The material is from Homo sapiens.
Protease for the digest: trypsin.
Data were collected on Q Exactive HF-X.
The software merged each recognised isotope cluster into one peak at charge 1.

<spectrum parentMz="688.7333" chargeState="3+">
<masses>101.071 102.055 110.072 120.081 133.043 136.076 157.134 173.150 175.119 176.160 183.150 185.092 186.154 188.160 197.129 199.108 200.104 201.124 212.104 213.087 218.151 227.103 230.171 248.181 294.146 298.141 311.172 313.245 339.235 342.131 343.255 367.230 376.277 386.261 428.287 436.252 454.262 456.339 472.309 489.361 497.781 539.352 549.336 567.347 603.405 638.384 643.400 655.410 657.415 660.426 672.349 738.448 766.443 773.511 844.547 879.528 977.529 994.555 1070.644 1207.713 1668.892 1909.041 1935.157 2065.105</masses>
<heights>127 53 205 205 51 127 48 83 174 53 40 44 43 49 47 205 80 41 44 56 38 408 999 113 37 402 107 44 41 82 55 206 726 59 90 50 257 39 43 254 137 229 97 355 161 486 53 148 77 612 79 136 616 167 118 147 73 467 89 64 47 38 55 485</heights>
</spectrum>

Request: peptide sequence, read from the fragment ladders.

The precursor ion at m/z 688.7333 carries charge 3+, so its neutral mass is 2063.178 Da.

The y ladder begins at 19.018 (water plus a proton) and is read from the C-terminus:
y1 376.277: +357.259 = K(+229.16)
y2 489.361: +113.084 = L/I
y3 603.405: +114.044 = N
y4 660.426: +57.021 = G
y5 773.511: +113.085 = L/I
y6 844.547: +71.036 = A
y8 1070.644: +226.097 = a mass that would fit E + P
Whole peptide (MH+) minus the last y ion: 993.54 = unidentified residues

Take a proton (1.007) as the start and read the b series from the N-terminus:
b1 367.230: +366.223 = H with the terminal +229.16
b2 454.262: +87.032 = S
b3 567.347: +113.085 = L/I
b4 638.384: +71.037 = A
b5 766.443: +128.059 = Q
b6 879.528: +113.085 = L/I
b7 994.555: +115.027 = D

That gives [TMT6plex]-HSLAQLD[226.097]ALGNLK[TMT6plex]; these steps do not settle the rest. Any L could be I.

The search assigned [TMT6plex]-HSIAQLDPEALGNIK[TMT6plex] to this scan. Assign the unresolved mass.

- PE: calculated 226.095, observed 226.097
Total: 2063.178 Da calculated, 2063.178 Da from the precursor.

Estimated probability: 0.99
Peak assignments: 376.277 -> y1 | 489.361 -> y2 | 603.405 -> y3 | 660.426 -> y4 | 773.511 -> y5 | 844.547 -> y6 | 1070.644 -> y8 | 367.230 -> b1 | 454.262 -> b2 | 567.347 -> b3 | 638.384 -> b4 | 766.443 -> b5 | 879.528 -> b6 | 994.555 -> b7 | 497.781 -> b7^2 | 643.400 -> y4-NH3 | 436.252 -> b2-H2O | 549.336 -> b3-H2O | 977.529 -> b7-NH3 | 339.235 -> a1 | 539.352 -> a3 | 738.448 -> a5 | 185.092 -> int. DP-CO | 199.108 -> int. PE-CO | 200.104 -> int. AQ | 201.124 -> int. SI | 213.087 -> int. DP | 227.103 -> int. PE | 298.141 -> int. PEA | 342.131 -> int. DPE | 101.071 -> immonium Q | 102.055 -> immonium E | 110.072 -> immonium H | 230.171 -> cleaved tag